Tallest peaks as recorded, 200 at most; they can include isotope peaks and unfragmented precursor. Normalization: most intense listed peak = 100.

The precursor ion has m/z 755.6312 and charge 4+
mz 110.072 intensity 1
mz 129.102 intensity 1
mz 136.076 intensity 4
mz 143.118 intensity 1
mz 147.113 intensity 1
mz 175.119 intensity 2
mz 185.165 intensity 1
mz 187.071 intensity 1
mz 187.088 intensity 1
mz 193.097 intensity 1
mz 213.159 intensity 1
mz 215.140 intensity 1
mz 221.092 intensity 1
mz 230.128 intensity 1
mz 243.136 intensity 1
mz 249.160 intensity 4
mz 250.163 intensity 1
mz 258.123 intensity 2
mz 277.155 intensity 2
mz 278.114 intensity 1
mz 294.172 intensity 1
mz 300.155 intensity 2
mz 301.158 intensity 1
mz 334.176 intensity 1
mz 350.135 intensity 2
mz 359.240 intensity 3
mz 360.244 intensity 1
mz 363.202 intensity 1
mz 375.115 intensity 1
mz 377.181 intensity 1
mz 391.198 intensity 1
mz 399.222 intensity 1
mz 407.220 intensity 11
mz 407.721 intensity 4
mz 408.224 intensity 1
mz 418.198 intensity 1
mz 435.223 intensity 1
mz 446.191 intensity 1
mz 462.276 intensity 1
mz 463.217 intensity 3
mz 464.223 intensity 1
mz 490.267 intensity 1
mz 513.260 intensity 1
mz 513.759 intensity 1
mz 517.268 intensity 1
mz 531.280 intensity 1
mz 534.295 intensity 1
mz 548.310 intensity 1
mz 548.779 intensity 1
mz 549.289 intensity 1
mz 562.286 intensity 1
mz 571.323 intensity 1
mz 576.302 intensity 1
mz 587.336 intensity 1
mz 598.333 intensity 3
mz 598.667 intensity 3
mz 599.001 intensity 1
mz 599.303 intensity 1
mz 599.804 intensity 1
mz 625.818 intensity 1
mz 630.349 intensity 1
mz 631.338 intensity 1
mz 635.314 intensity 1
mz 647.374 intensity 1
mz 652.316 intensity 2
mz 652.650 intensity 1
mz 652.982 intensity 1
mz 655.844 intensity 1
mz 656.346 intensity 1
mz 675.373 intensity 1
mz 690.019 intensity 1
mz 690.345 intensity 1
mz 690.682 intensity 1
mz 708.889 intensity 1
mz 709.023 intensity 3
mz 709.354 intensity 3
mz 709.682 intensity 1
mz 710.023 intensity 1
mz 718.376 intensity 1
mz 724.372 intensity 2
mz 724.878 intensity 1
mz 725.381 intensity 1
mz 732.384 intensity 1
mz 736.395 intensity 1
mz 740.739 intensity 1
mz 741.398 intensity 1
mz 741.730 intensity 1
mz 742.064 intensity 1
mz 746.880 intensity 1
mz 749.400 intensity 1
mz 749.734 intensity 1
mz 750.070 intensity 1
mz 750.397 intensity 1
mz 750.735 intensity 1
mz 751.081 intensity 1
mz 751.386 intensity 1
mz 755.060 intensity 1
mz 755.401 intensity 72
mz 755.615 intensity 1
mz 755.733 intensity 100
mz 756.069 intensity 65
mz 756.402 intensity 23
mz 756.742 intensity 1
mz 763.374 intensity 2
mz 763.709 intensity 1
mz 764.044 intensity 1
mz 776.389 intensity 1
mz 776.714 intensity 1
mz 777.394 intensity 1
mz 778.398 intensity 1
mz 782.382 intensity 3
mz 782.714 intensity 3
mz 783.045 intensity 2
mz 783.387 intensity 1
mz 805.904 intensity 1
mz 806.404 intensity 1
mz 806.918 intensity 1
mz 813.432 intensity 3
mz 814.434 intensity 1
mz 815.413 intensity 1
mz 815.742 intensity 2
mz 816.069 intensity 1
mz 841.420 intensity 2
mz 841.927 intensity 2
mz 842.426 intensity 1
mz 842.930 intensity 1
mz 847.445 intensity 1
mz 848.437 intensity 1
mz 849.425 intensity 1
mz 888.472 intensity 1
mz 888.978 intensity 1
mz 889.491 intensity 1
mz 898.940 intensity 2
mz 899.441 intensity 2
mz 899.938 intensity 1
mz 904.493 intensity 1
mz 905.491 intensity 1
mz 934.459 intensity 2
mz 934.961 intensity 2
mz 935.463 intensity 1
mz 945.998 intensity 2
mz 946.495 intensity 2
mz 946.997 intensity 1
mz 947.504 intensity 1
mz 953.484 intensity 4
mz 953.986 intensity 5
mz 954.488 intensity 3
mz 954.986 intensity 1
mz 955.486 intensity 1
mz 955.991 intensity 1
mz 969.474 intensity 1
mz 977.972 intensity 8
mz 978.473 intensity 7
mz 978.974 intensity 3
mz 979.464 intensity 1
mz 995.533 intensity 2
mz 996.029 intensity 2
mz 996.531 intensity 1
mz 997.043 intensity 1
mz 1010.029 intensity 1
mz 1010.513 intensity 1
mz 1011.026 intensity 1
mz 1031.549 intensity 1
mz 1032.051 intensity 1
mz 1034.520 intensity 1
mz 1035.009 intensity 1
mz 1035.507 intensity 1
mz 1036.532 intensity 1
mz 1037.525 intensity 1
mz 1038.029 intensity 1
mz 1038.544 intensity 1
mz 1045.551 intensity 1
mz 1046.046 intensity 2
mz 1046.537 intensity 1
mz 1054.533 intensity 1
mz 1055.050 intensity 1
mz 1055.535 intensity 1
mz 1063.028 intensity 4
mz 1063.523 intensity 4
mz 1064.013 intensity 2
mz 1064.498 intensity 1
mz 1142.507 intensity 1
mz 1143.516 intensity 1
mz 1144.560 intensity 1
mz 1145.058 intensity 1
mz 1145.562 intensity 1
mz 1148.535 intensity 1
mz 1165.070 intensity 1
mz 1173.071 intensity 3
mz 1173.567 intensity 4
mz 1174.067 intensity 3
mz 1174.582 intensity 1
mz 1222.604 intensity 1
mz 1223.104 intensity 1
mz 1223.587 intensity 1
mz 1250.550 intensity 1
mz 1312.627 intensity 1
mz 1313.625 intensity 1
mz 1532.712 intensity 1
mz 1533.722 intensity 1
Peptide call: IYGELVGYGISADAYHLTAPDPEGRGAAR - 99%
Calculated mass: 3018.4835 Da; Bonds covered: 22 of 28; From protein: 3-oxoacyl-[acyl-carrier-protein] synthase 2 (Amuc_1327, B2UKM8); Location: 255-283; Protein's organism: Akkermansia muciniphila; Neutral mass: 3018.496 Da; Order taken from the database: P20-D21, P22-E23, G24-A28
Explained peaks: 407.220 (y8 2+), 977.972 (y19 2+), 978.473 (y19 2+ M+1), 953.986 (b18-H2O 2+ M+1), 953.484 (b18-H2O 2+), 1173.567 (y23 2+ M+1), 249.160 (a2), 1063.523 (y21 2+ M+1), 407.721 (y8 2+ M+1), 136.076 (Imm-Y), 1063.028 (y21 2+), 782.714 (y23 3+ M+1), 709.354 (y21 3+ M+1), 1173.071 (y23 2+), 978.974 (y19 2+ M+2), 954.488 (b18-H2O 2+ M+2), 813.432 (y8), 463.217 (b4), 782.382 (y23 3+), 709.023 (y21 3+), 1174.067 (y23 2+ M+2), 934.459 (y18 2+), 841.420 (y16 2+), 783.045 (y23 3+ M+2), 300.155 (internal-GEL), 350.135 (internal-YGE), 175.119 (y1), 898.940 (y17 2+), 841.927 (y16 2+ M+1), 899.441 (y17 2+ M+1), 934.961 (y18 2+ M+1), 277.155 (b2), 763.374 (y22 3+), 724.372 (y14 2+), 815.742 (y24 3+ M+1), 652.316 (y19 3+), 599.303 (y12 2+), 655.844 (y13 2+), 278.114 (internal-GYG), 763.709 (y22 3+ M+1), 709.682 (y21 3+ M+2), 652.650 (y19 3+ M+1), 724.878 (y14 2+ M+1), 334.176 (b3), 193.097 (internal-YG-CO), 221.092 (internal-YG), 806.404 (y15 2+ M+1), 1145.058 (y22 2+ M+1), 805.904 (y15 2+), 764.044 (y22 3+ M+2), 815.413 (y24 3+), 656.346 (y13 2+ M+1), 814.434 (y8 M+1), 435.223 (a4), 954.986 (b18-H2O 2+ M+3), 599.804 (y12 2+ M+1), 294.172 (y6 2+), 1034.520 (y20 2+), 1144.560 (y22 2+), 842.426 (y16 2+ M+2), 548.779 (y11 2+), 576.302 (b5), 185.165 (internal-LV-CO), 935.463 (y18 2+ M+2), 1223.104 (y24 2+ M+1), 408.224 (y8 2+ M+2), 548.310 (a5), 899.938 (y17 2+ M+2), 816.069 (y24 3+ M+2), 1145.562 (y22 2+ M+2), 1222.604 (y24 2+), 690.019 (y20 3+), 399.222 (internal-GELV), 464.223 (b4 M+1), 213.159 (internal-LV), 513.260 (y10 2+), 652.982 (y19 3+ M+2), 110.072 (Imm-H), 187.071 (internal-GE), 250.163 (a2 M+1), 243.136 (internal-EL), 391.198 (internal-GYGI), 725.381 (y14 2+ M+2), 969.474 (y28 3+), 587.336 (y6), 675.373 (b6), 710.023 (y21 3+ M+3), 377.181 (internal-VGYG), 732.384 (b7), 647.374 (a6), 513.759 (y10 2+ M+1), 301.158 (internal-GEL M+1), 842.930 (y16 2+ M+3), 215.140 (internal-LT)

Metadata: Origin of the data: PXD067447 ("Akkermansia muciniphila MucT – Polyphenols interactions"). The biological source of the sample is Akkermansia muciniphila ATCC BAA-835. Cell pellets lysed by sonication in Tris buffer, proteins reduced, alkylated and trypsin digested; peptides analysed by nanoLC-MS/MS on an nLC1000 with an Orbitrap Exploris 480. The sample: strain: MucT (ATCC BAA-835); material: cells; medium: basal medium; treatment: vehicle control; time: 21 h. For digestion, trypsin was used. Instrument: Orbitrap Exploris 480, HCD.